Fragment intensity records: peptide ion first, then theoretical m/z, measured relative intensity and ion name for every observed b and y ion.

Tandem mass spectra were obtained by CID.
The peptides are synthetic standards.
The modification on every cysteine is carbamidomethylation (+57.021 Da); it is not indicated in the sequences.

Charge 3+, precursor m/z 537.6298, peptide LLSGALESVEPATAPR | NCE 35
227.175 / 12 (b_2);
272.172 / 3 (y_2);
306.677 / 11 (y_6++);
314.207 / 2 (b_3);
343.209 / 2 (y_3);
371.229 / 4 (b_4);
442.266 / 10 (b_5);
444.257 / 4 (y_4);
464.248 / 2 (y_9++);
515.294 / 24 (y_5);
528.770 / 45 (y_10++);
555.350 / 8 (b_6);
585.312 / 2 (y_11++);
612.346 / 13 (y_6);
649.341 / 2 (y_13++);
684.393 / 100 (b_7);
692.857 / 23 (y_14++);
741.389 / 3 (y_7);
749.399 / 2 (y_15++);
771.425 / 5 (b_8);
870.493 / 10 (b_9);
999.536 / 28 (b_10)

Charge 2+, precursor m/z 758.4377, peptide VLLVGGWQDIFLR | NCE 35
288.203 / 3 (y_2);
326.244 / 18 (b_3);
425.312 / 12 (b_4);
435.271 / 23 (y_3);
482.334 / 6 (b_5);
539.355 / 5 (b_6);
546.285 / 4 (y_9++);
548.355 / 8 (y_4);
595.819 / 23 (y_10++);
652.362 / 36 (y_11++);
663.382 / 12 (y_5);
708.904 / 10 (y_12++);
725.434 / 9 (b_7);
791.441 / 18 (y_6);
853.493 / 6 (b_8);
968.520 / 6 (b_9);
977.520 / 14 (y_7);
1034.542 / 29 (y_8);
1081.604 / 17 (b_10);
1091.563 / 100 (y_9);
1190.632 / 25 (y_10);
1228.672 / 4 (b_11);
1303.716 / 8 (y_11);
1341.757 / 4 (b_12)

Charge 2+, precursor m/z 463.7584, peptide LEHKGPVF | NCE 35
166.086 / 8 (y_1);
243.134 / 14 (b_2);
331.685 / 1 (b_6++);
342.695 / 100 (y_6++);
362.207 / 3 (y_3);
380.193 / 9 (b_3);
381.219 / 89 (b_7++);
407.216 / 12 (y_7++);
419.229 / 6 (y_4);
508.288 / 5 (b_4);
547.324 / 12 (y_5);
565.309 / 2 (b_5);
662.362 / 2 (b_6);
684.383 / 47 (y_6);
761.430 / 12 (b_7);
813.425 / 3 (y_7)

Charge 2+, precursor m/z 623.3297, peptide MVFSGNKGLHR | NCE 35
175.119 / 2 (y_1);
231.116 / 12 (b_2);
312.178 / 8 (y_2);
378.185 / 5 (b_3);
382.692 / 1 (b_7++);
391.225 / 3 (y_7++);
425.262 / 8 (y_3);
434.741 / 21 (y_8++);
465.217 / 3 (b_4);
482.283 / 38 (y_4);
508.275 / 100 (y_9++);
522.238 / 2 (b_5);
536.274 / 2 (b_10++);
557.809 / 26 (y_10++);
610.378 / 10 (y_5);
636.281 / 3 (b_6);
724.421 / 11 (y_6);
764.376 / 5 (b_7);
781.443 / 28 (y_7);
821.397 / 3 (b_8);
868.475 / 35 (y_8);
934.482 / 7 (b_9);
1015.543 / 42 (y_9);
1071.540 / 22 (b_10);
1114.612 / 3 (y_10)

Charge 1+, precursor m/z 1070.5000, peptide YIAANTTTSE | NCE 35
348.192 / 5 (b_3);
419.229 / 5 (b_4);
437.188 / 8 (y_4);
533.272 / 22 (b_5);
538.235 / 8 (y_5);
634.320 / 47 (b_6);
652.278 / 43 (y_6);
723.316 / 57 (y_7);
735.367 / 43 (b_7);
794.353 / 100 (y_8);
836.415 / 77 (b_8);
907.437 / 10 (y_9);
923.447 / 98 (b_9)

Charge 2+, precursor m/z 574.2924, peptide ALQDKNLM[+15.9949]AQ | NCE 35
185.128 / 5 (b_2);
218.114 / 36 (y_2);
313.187 / 8 (b_3);
365.149 / 26 (y_3);
428.214 / 11 (b_4);
465.739 / 10 (b_8++);
478.233 / 10 (y_4);
482.232 / 100 (y_8++);
501.258 / 17 (b_9++);
538.774 / 9 (y_9++);
556.309 / 28 (b_5);
592.276 / 12 (y_5);
670.352 / 7 (b_6);
720.371 / 13 (y_6);
783.436 / 31 (b_7);
835.398 / 41 (y_7);
930.471 / 75 (b_8);
963.456 / 16 (y_8);
1001.508 / 56 (b_9)

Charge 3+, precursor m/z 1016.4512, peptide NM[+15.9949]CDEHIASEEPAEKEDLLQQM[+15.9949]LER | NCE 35
417.246 / 9 (y_3);
537.143 / 13 (b_4);
564.281 / 9 (y_4);
666.186 / 9 (b_5);
692.340 / 22 (y_5);
709.869 / 22 (y_11++);
774.390 / 9 (y_12++);
803.245 / 22 (b_6);
815.311 / 9 (b_14++);
820.398 / 48 (y_6);
858.435 / 100 (y_14++);
879.359 / 4 (b_15++);
916.329 / 39 (b_7);
922.957 / 39 (y_15++);
933.482 / 35 (y_7);
943.880 / 17 (b_16++);
987.366 / 30 (b_8);
1001.394 / 35 (b_17++);
1030.994 / 22 (y_17++);
1046.566 / 35 (y_8);
1057.936 / 17 (b_18++);
1066.512 / 83 (y_18++);
1074.398 / 9 (b_9);
1114.478 / 22 (b_19++);
1123.054 / 30 (y_19++);
1161.593 / 35 (y_9);
1178.507 / 13 (b_20++);
1191.584 / 39 (y_20++);
1203.441 / 26 (b_10);
1242.536 / 4 (b_21++);
1256.105 / 13 (y_21++);
1290.636 / 30 (y_10);
1313.619 / 13 (y_22++);
1316.054 / 17 (b_22++);
1332.483 / 52 (b_11);
1372.596 / 4 (b_23++);
1393.634 / 26 (y_23++);
1418.731 / 9 (y_11);
1429.536 / 13 (b_12);
1437.117 / 9 (b_24++);
1500.573 / 9 (b_13);
1629.616 / 13 (b_14)

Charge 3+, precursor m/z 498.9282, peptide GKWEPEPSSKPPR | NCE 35
175.119 / 1 (y_1);
186.124 / 12 (b_2);
299.653 / 2 (b_5++);
336.195 / 2 (y_6++);
369.224 / 15 (y_3);
372.203 / 7 (b_3);
384.722 / 66 (y_7++);
449.243 / 2 (y_8++);
562.291 / 13 (y_10++);
563.780 / 2 (b_10++);
584.352 / 4 (y_5);
655.330 / 100 (y_11++);
671.383 / 2 (y_6);
727.341 / 18 (b_6);
768.436 / 16 (y_7);
994.532 / 6 (y_9);
998.458 / 1 (b_9)

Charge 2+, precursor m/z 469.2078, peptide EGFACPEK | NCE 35
147.113 / 8 (y_1);
187.071 / 1 (b_2);
276.155 / 2 (y_2);
334.140 / 2 (b_3);
373.208 / 100 (y_3);
376.176 / 12 (y_6++);
404.687 / 25 (y_7++);
405.177 / 6 (b_4);
533.239 / 61 (y_4);
565.208 / 1 (b_5);
604.276 / 18 (y_5);
662.260 / 1 (b_6);
751.344 / 4 (y_6);
791.303 / 1 (b_7)

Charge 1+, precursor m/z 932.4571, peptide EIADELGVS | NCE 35
429.198 / 2 (b_4);
558.241 / 3 (b_5);
671.325 / 7 (b_6);
690.330 / 1 (y_7);
728.346 / 9 (b_7);
827.415 / 100 (b_8)

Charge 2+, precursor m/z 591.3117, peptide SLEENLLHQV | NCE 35
201.123 / 18 (b_2);
246.145 / 9 (y_2);
330.166 / 10 (b_3);
383.204 / 100 (y_3);
459.209 / 7 (b_4);
468.743 / 8 (b_8++);
491.254 / 24 (y_8++);
496.288 / 53 (y_4);
532.772 / 41 (b_9++);
547.796 / 1 (y_9++);
573.251 / 95 (b_5);
609.372 / 18 (y_5);
686.336 / 24 (b_6);
723.415 / 19 (y_6);
799.420 / 38 (b_7);
852.457 / 26 (y_7);
936.479 / 15 (b_8);
981.500 / 39 (y_8);
1064.537 / 4 (b_9)

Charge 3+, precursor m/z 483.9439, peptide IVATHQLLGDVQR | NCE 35
213.160 / 7 (b_2);
344.193 / 2 (y_6++);
382.227 / 3 (b_7++);
402.246 / 1 (y_3);
438.769 / 8 (b_8++);
464.764 / 2 (y_8++);
467.279 / 2 (b_9++);
517.273 / 2 (y_4);
533.294 / 2 (y_9++);
574.294 / 13 (y_5);
583.817 / 4 (y_10++);
619.336 / 100 (y_11++);
668.870 / 9 (y_12++);
687.378 / 3 (y_6);
763.446 / 4 (b_7)

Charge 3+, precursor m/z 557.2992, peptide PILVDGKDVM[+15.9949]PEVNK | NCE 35
211.144 / 12 (b_2);
261.156 / 1 (y_2);
324.228 / 9 (b_3);
360.224 / 2 (y_3);
367.181 / 1 (y_6++);
419.737 / 1 (b_8++);
423.297 / 4 (b_4);
469.271 / 1 (b_9++);
538.324 / 11 (b_5);
542.789 / 4 (b_10++);
566.787 / 16 (y_10++);
586.320 / 15 (y_5);
624.300 / 14 (y_11++);
655.837 / 1 (b_12++);
673.835 / 27 (y_12++);
705.371 / 2 (b_13++);
723.440 / 1 (b_7);
730.377 / 100 (y_13++);
733.355 / 4 (y_6);
762.392 / 2 (b_14++);
786.919 / 16 (y_14++);
832.423 / 2 (y_7);
947.450 / 3 (y_8)

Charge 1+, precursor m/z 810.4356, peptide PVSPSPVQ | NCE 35
284.160 / 5 (b_3);
343.198 / 40 (y_3);
381.213 / 16 (b_4);
430.230 / 10 (y_4);
468.245 / 29 (b_5);
527.282 / 100 (y_5);
565.298 / 2 (b_6);
614.314 / 64 (y_6);
664.366 / 70 (b_7);
713.383 / 2 (y_7)